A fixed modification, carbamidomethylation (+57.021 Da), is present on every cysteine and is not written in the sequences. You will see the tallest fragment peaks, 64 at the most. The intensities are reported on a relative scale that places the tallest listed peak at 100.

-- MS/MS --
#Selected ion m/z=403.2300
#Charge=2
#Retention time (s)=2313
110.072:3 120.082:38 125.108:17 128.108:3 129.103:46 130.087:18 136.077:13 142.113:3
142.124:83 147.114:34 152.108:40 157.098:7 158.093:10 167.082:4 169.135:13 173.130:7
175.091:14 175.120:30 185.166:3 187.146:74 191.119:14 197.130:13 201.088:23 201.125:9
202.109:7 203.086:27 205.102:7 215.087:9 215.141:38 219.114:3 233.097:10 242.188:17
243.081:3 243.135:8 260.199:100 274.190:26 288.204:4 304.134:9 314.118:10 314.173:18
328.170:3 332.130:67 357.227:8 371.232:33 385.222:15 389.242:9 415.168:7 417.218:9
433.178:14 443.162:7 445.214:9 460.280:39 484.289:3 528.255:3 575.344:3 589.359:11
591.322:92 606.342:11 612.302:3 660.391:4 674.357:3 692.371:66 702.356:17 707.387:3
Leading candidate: LTMAQ(deam)LK
Confidence in the match: firm
Precursor error: +4.9 ppm
Matched intensity: 65%
Protein: Signal recognition particle subunit SRP72 (SRP72, O76094)
Residues: 377-383
Peak labels:
260.199: y2
591.322: y5
187.146: a2
332.130: int. MAQ(deam)
692.371: y6
129.103: y1-H2O
460.280: y4
215.141: b2
147.114: y1
371.232: y3-H2O
203.086: int. MA
201.088: int. AQ(deam)
130.087: y1-NH3
314.173: int. AQ(deam)L
242.188: y2-H2O
175.091: int. MA-CO
433.178: int. TMAQ(deam)
197.130: b2-H2O
233.097: int. TM
304.134: int. TMA
389.242: y3
417.218: b4
215.087: int. TM-H2O
445.214: int. MAQ(deam)L
243.135: int. Q(deam)L
205.102: int. TM-CO
528.255: b5-H2O
674.357: y6-H2O
328.170: b3-H2O

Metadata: The material is from Homo sapiens. Cleaved with trypsin. The data were collected using HCD fragmentation.